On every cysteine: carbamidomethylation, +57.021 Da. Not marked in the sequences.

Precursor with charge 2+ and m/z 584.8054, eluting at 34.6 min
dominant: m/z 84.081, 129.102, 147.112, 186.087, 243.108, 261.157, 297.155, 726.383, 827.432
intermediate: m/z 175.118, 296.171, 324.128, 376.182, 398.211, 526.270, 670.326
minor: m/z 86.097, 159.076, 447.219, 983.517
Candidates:
#1 ANGVTSIQGHGK, high
Modified residues: none
Monoisotopic mass: 1167.5996 Da
Error: -2.9 ppm
Share of listed intensity explained: 72%
Bond coverage: 7 of 11
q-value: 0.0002
Observed mass: 1167.596 Da
Annotated peaks:
84.081 → imm(K-NH3)
86.097 → imm(L/I)
129.102 → y1-H2O
147.112 → y1
186.087 → b2
243.108 → b3
398.211 → y4
526.270 → y5
726.383 → y7
827.432 → y8
983.517 → y10

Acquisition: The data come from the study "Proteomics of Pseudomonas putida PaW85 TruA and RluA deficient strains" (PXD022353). Source organism: Pseudomonas putida KT2440. Sample conditions: strain: PaW85 (KT2440 isogenic); material: whole cells; genotype: truA deletion; medium: M9 glucose + casamino acids; time: mid-log phase. For digestion, trypsin was used. The data come from LTQ Orbitrap XL.